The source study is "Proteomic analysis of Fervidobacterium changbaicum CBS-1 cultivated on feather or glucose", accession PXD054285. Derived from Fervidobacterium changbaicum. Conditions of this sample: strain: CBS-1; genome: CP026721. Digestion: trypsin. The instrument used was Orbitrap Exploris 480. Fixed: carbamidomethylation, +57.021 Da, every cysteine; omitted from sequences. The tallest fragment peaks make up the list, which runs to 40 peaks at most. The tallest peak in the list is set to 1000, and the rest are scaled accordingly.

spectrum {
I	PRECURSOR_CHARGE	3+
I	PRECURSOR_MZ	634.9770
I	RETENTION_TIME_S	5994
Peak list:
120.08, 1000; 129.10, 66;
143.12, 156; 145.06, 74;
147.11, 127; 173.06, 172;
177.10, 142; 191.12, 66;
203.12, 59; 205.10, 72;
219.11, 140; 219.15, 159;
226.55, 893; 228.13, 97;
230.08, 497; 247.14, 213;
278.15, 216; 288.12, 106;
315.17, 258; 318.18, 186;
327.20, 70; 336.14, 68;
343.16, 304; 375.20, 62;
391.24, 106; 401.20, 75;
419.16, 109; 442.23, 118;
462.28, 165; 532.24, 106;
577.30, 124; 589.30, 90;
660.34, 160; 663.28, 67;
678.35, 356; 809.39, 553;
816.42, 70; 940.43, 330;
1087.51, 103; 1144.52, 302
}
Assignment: DGGIVFAVGFMMTDALMK
Assignment confidence: 0.99
Could also be: nothing close
Modified residues: none
Molecular formula: C85H135N19O24S3
Calculated mass: 1901.9089 Da
Mass error: +0.1 ppm
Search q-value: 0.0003
Protein's organism: Fervidobacterium changbaicum
Measured neutral mass: 1901.909 Da
What each peak is:
Imm-F	120.08
y1-H2O	129.10
a2	145.06
y1	147.11
b2	173.06
internal GF-CO	177.10
internal FA-CO	191.12
internal GF	205.10
internal FA	219.11
internal VF-CO	219.15
internal GGI	228.13
b3	230.08
internal VF	247.14
y2	278.15
internal TDA	288.12
a4	315.17
internal VFA	318.18
internal GGIV	327.20
internal GFM	336.14
b4	343.16
internal FAVG	375.20
y3	391.24
internal TDAL	401.20
internal MTDA	419.16
b5	442.23
y4	462.28
y5	577.30
b6	589.30
b7	660.34
y6	678.35
y7	809.39
b9	816.42
y8	940.43
y9	1087.51
y10	1144.52